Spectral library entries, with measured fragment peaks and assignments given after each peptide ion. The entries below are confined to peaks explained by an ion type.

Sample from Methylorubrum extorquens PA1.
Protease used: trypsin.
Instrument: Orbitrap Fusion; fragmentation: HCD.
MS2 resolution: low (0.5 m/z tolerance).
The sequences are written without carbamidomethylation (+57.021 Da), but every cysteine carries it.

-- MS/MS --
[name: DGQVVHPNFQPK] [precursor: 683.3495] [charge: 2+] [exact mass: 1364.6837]
         m/z        int %          ion
      129.15           25       y1-H2O
      147.10           15           y1
      173.04            7           b2
      226.18           22       y2-H2O
      244.16          100           y2
      283.09            7       b3-H2O
      301.04           68           b3
      354.35            6       y3-H2O
      372.30           15           y3
      400.16           72           b4
      401.20           11      b4 iso1
      434.36           23         y7^2
      499.15            9           b5
      533.53           18         y9^2
      608.33           16           a6
      619.26           12       b6-NH3
      625.86           41        y11^2
      633.37           12           y5
      636.39           52           b6
      637.35            8      b6 iso1
      730.46           91           y6
      731.50           24      y6 iso1
      849.50           22       y7-H2O
      867.49           89           y7
      868.49           17      y7 iso1
      966.54           49           y8
      967.57           16      y8 iso1
      994.61           11           b9
     1065.55           12           y9
     1105.49            7      b10-NH3
     1122.61           65          b10
     1123.62           16     b10 iso1
Reliability: 0.99

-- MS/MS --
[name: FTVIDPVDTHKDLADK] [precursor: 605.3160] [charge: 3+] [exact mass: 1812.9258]
         m/z        int %          ion
      120.21           19       imm. F
      129.10            6       y1-H2O
      147.22            5           y1
      221.17           31           a2
      231.18           16 b2-H2O or b4^2
      249.10           10           b2
      330.13           10       b3-H2O
      464.44            6         y8^2
      611.07           13    y11-H2O^2
      620.09          100        y11^2
      677.54           37        y12^2
      689.10            9           y6
      733.84           14        y13^2
      783.71           17        y14^2
      826.43            6           y7
     1042.49            7           y9
     1043.53            4      y9 iso1
Reliability: 0.99

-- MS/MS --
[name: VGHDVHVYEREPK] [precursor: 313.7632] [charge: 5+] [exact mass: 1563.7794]
         m/z        int %          ion
      110.20          100       imm. H
      129.14           70 a2 or y1-H2O
      136.19           96       imm. Y
      147.10           21           y1
      226.09           23       y2-H2O
      227.18           29       y2-NH3
      244.19           52           y2
      411.57           18         y6^2
      529.31           29   y4 or y8^2
      658.44           21           y5
      821.50           33           y6
Reliability: 0.99

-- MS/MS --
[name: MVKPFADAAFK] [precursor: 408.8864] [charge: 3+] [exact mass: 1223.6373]
         m/z        int %          ion
      120.11           41       imm. F
      129.16          100       y1-H2O
      147.20           23           y1
      183.25           11         y3^2
      203.14           25           a2
      294.10           20           y2
      365.16           14           y3
      433.76           19         y8^2
      436.19           22           y4
      437.33            8      y4 iso1
      456.25            4           b4
      498.11           12         y9^2
      551.29           13           y5
      622.41           13           y6
      623.33            7      y6 iso1
      769.51           13           y7
      770.46            8      y7 iso1
      866.48           33           y8
      867.47           16      y8 iso1
Reliability: 0.99